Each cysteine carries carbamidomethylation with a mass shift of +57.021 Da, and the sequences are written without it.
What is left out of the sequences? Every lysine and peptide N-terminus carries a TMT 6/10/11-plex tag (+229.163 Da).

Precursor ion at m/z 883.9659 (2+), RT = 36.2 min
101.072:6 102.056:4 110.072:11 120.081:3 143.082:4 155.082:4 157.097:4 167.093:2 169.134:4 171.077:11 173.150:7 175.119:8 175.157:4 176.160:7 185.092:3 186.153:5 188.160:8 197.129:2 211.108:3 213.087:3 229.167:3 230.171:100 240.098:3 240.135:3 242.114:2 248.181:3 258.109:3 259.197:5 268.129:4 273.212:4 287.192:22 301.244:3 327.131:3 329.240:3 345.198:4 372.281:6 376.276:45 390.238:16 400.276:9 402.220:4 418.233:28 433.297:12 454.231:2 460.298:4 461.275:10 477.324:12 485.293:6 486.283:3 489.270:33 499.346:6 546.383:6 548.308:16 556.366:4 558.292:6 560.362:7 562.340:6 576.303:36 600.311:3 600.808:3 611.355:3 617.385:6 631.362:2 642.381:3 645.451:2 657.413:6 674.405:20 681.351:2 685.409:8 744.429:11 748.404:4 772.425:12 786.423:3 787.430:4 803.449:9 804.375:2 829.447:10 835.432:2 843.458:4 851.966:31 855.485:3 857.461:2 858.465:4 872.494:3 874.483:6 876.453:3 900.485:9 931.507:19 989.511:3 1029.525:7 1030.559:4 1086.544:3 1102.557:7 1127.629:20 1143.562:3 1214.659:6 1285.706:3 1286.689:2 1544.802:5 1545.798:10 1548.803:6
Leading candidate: GMASPVGAEGGM[Oxidation]TK
Confidence in the match: almost certain, 99%
PTMs: oxidation on M12
Mass error: +3.6 ppm
Explained intensity: 63%
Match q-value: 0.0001
Organism: Mus musculus
Precursor neutral mass: 1765.917 Da
Order not fixed by the main ion series: P5-V6
Ions assigned: {"imm E": 102.06, "whole tag": 230.17, "GAE-18 internal": 240.10, "GAE internal": 258.11, "a1": 259.20, "b1": 287.19, "y1": 376.28, "a2": 390.24, "b2": 418.23, "PVGAE internal": 454.23, "y2-17": 460.30, "a3": 461.28, "y2": 477.32, "b3": 489.27, "a4": 548.31, "b4-18": 558.29, "y3-64": 560.36, "b4": 576.30, "y4-64": 617.39, "y5-64": 674.41, "a6": 744.43, "b6": 772.43, "y6-64": 803.45, "b7": 829.45, "prec-64^2+": 851.97, "y7-64": 874.48, "b8": 900.49, "y8-64": 931.51, "b9": 1029.53, "b10": 1086.54, "y10-64": 1127.63, "b11": 1143.56, "y11-64": 1214.66}

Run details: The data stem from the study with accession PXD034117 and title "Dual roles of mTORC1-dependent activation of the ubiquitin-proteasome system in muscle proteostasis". The sample is from Mus musculus. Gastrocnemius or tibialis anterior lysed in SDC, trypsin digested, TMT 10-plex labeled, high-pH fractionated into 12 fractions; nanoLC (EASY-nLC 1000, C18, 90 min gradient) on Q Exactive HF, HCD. Sample conditions: material: skeletal muscle. Digested with trypsin. Source instrument: Q Exactive HF.